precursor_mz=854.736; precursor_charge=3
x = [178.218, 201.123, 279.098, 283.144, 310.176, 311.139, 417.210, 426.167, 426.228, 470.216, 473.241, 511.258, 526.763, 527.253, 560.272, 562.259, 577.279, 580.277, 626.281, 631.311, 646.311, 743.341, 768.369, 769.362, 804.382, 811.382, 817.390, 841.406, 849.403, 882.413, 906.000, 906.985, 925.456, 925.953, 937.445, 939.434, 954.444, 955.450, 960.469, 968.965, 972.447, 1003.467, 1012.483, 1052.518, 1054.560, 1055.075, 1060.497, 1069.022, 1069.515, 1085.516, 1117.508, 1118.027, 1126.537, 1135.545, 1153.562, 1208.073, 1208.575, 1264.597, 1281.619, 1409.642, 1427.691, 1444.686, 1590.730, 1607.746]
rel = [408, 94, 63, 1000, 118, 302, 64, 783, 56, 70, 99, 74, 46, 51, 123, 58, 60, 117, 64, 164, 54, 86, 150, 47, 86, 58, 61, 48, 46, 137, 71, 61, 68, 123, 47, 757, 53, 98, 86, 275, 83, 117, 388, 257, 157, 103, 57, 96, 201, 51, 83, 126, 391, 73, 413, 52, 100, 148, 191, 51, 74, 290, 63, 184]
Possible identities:
* FYDLSSK(gg)YYQTIGNHASYYK, probability 0.99
Modifications: a diglycine remnant of ubiquitin on K7; Elemental formula: C119H164N28O36; Calculated mass: 2561.1863 Da; Explained intensity: 79%; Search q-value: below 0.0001; Protein match: 26S proteasome non-ATPase regulatory subunit 13 (PSMD13, Q9UNM6); Residues: 155-174; Organism: Homo sapiens; Residues the ladder does not order: Y19-K20
Ion assignments:
y2+ +YK 310.176
y3+ +Y 473.241
y4+ +S 560.272
y5+ +A 631.311
y6+ +H 768.369
y7+ +N 882.413
y8+ +G 939.434
y8++ 470.216
y9+ +I 1052.518
y9++ 526.763
y10+ +T 1153.562
y11+ +Q 1281.619
y12+ +Y 1444.686
y13+ +Y 1607.746
y13++ 804.382
y14++ +K(gg) 925.456
y15++ +S 968.965
y16++ +S 1012.483
y17++ +L 1069.022
y18++ +D 1126.537
y19++ +Y 1208.073
b2+ +FY 311.139
b3+ +D 426.167
b5+ +LS 626.281
b7+ +SK(gg) 955.450
b10+ +YYQ 1409.642
y10-H2O+ 1135.545
y11-NH3+ 1264.597
y13-NH3+ 1590.730
y16-H2O++ 1003.467
b7-H2O+ 937.445
a2+ 283.144
LS internal 201.123
YD internal 279.098
SSK(gg) internal 417.210
SSK(gg)Y internal 580.277
y14++ iso1 925.953
y17++ iso1 1069.515
y19++ iso1 1208.575

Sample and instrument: Sampled organism(s): Homo sapiens. Conditions of this sample: strain: HEK293T; material: cells; genotype: mysterin RING finger mutant (H4014N) overexpression; extract: K-ε-GG ubiquitin remnant peptide enrichment. Digest: trypsin. The mass spectrometer used was Orbitrap Fusion Lumos, with HCD as the fragmentation method.